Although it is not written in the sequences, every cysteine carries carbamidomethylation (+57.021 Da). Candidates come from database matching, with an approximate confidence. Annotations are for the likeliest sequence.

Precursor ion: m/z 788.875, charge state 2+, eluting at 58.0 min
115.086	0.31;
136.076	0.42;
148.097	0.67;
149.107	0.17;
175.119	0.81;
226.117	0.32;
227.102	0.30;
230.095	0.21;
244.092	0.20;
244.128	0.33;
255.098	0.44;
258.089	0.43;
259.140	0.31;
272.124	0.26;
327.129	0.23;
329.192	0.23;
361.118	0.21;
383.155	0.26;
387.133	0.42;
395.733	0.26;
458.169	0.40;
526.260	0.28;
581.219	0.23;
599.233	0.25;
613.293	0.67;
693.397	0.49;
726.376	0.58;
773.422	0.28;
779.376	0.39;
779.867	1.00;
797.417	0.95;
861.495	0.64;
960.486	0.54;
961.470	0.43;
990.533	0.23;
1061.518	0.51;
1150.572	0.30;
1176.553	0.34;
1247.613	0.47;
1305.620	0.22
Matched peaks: 175.119 -> y1 +R; 329.192 -> y3 +PG; 693.397 -> y7; 395.733 -> y8++ +P; 861.495 -> y9 +A; 990.533 -> y10 +E; 1150.572 -> y11 +C; 1247.613 -> y12 +P; 773.422 -> y8-NH3; 779.867 -> precursor-H2O++; 361.118 -> int CEA; 387.133 -> int PCE; 458.169 -> int EAPC
Putative peptide: EEAPCEAPPGPLPGR (prob. 99%)
Molecular formula: C67H105N19O23S | Monoisotopic mass: 1575.7351 Da | Backbone bonds with an ion: 8 of 14 | Taxon: Mus musculus | Precursor neutral mass: 1575.735 Da | Stretches of unproven order: E1-A3, P9-L12, P13-G14

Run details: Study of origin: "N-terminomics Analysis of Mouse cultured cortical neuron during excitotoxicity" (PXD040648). Species: Mus musculus. Sample conditions: strain: C57BL/6; material: primary cortical neurons (embryonic, 7 days in vitro); medium: neurobasal medium with B27; extract: N-terminal peptide enrichment (TAILS); fraction: fraction 1. The digesting enzyme was trypsin. Instrument: LTQ Orbitrap; fragmentation: HCD.